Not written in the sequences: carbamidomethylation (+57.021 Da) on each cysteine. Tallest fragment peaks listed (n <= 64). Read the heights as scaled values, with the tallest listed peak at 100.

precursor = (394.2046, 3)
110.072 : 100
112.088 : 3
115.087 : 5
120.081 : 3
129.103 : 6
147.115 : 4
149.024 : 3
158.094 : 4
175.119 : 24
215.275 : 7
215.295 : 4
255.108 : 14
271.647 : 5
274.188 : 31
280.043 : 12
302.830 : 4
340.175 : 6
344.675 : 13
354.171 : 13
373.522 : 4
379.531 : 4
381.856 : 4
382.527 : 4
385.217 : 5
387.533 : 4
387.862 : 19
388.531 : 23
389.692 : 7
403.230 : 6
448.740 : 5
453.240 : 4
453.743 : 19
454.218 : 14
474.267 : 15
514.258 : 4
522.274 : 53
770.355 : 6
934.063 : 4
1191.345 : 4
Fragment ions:
* 175.119 = y(1) +R
* 274.188 = y(2) +V
* 403.230 = y(3) +E
* 474.267 = y(4) +A
* 448.740 = y(7)^2 +REH
* 522.274 = y(8)^2 +F
* 354.171 = b(5)^2
* 389.692 = b(6)^2 +A
* 454.218 = b(7)^2 +E
* 158.094 = y(1)-NH3
* 385.217 = y(3)-H2O
* 388.531 = parent-NH3^3
* 110.072 = imm H
* 112.088 = imm R-NH3
* 120.081 = imm F
Leading candidate: HFREHAEVR
Estimated probability: 0.99
Modified residues: none
Monoisotopic mass: 1179.5897 Da
Precursor error: +1.9 ppm
Intensity explained: 65%
Bond coverage: 6 of 8
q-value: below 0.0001

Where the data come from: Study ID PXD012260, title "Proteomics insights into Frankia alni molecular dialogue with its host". The analysed material came from Frankia alni ACN14a. Sample conditions: strain: ACN14a. Peptides were produced with trypsin as the protease. Note that the instrument was Q Exactive.